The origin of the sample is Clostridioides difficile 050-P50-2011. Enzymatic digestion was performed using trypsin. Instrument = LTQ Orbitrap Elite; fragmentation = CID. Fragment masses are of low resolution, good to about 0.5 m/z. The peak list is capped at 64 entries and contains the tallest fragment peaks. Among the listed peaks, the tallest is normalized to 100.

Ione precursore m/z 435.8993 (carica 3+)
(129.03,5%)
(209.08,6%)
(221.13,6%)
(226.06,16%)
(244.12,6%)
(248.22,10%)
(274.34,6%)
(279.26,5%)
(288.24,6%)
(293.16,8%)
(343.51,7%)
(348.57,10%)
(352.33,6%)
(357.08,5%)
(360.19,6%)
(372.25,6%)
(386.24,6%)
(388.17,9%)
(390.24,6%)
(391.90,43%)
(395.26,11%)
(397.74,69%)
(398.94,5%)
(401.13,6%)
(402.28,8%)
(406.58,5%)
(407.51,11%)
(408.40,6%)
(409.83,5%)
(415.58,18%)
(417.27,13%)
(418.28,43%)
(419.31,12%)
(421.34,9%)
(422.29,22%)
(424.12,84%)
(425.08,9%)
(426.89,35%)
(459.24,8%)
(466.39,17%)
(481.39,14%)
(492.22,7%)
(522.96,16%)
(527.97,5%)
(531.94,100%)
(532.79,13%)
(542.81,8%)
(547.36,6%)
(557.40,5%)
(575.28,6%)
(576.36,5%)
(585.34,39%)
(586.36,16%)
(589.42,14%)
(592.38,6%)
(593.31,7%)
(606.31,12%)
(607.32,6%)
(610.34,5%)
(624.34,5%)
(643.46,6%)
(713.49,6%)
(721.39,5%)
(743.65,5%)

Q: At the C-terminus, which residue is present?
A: K, that is, lysine.

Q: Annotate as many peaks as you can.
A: 422.29 [y3 +FKK] | 585.34 [y4 +Y] | 293.16 [y4++] | 713.49 [y5 +Q] | 481.39 [y7++ +FT] | 531.94 [y8++ +T] | 397.74 [y9+++ +K] | 244.12 [b2 +DK] | 492.22 [b4 +TF] | 593.31 [b5 +T] | 721.39 [b6 +Q] | 522.96 [y8-H2O++] | 226.06 [b2-H2O] | 586.36 [y4 M+1]

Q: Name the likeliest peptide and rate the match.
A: DKTFTQYFKK
Confidence: 0.99